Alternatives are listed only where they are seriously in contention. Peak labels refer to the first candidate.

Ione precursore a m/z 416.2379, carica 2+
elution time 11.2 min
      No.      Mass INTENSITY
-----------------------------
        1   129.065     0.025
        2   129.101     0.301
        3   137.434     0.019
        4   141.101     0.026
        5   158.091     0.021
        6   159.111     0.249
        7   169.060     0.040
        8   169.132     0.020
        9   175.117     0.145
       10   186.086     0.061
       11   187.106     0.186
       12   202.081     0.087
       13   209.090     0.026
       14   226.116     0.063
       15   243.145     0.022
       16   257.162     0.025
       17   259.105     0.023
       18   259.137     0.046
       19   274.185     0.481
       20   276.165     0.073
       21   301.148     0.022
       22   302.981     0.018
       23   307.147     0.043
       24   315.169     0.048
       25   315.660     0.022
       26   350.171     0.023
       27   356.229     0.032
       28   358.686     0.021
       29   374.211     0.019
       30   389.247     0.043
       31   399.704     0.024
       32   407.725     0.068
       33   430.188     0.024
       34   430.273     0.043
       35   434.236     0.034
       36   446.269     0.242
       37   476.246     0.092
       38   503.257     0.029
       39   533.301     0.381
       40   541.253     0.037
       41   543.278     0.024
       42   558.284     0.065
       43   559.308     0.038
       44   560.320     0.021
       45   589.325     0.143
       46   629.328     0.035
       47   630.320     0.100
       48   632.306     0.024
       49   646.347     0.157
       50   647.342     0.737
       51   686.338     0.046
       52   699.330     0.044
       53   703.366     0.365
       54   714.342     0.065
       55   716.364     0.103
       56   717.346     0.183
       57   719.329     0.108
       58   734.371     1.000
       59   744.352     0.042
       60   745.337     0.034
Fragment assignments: 274.185 (y2); 703.366 (y6); 175.117 (y1); 589.325 (y5); 476.246 (y4); 407.725 (p-NH3²⁺); 558.284 (b5); 226.116 (b2-NH3); 686.338 (y6-NH3); 541.253 (b5-NH3); 356.229 (b3); 257.162 (y2-NH3); 430.188 (int(NISD)); 243.145 (b2); 158.091 (y1-NH3)
Suggested sequence: KNISDVR
P(correct): 0.99
Competing matches: none in contention
Modifications: none
Theoretical neutral mass: 830.4610 Da
Precursor error: +0.3 ppm
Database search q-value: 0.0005
Neutral mass: 830.461 Da
Order not shown by the fragments: S4-D5

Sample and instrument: Enzymatic digestion was performed using trypsin. Run on Orbitrap Exploris 480, fragmented with HCD.